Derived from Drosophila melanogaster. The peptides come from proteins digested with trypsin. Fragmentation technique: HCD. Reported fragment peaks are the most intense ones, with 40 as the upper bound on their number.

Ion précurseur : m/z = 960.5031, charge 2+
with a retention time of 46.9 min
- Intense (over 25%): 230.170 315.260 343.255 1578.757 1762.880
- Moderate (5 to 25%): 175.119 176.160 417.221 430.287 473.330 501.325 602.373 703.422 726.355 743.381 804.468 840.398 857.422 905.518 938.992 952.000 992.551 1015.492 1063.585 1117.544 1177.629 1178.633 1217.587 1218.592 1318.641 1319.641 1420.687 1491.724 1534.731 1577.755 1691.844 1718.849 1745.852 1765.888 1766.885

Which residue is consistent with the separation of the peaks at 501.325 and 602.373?
Observed difference: 101.048. Matching residue: threonine (T). Residue mass: 101.048.

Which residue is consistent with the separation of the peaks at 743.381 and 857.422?
The gap equals 114.041 and corresponds to asparagine (N), which has a residue mass of 114.043.

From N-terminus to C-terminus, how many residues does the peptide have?
16 residues.

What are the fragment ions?
175.119 y1; 417.221 y3; 743.381 y6; 857.422 y7; 1015.492 y9; 1217.587 y11; 1318.641 y12; 1577.755 y15; 343.255 b1; 430.287 b2; 501.325 b3; 602.373 b4; 703.422 b5; 804.468 b6; 905.518 b7; 992.551 b8; 1063.585 b9; 1177.629 b10; 726.355 y6-17; 840.398 y7-17; 315.260 a1; 473.330 a3; 952.000 prec-17(2+); 230.170 tag ion; 1178.633 b10 M+1

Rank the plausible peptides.
[TMT6plex]-ISATTTTSANPTQQNR (99%)

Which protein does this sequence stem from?
Polymerase (DNA-directed), delta interacting protein 2, isoform B (POLDIP2, Q8IPQ6), residues 109 to 124.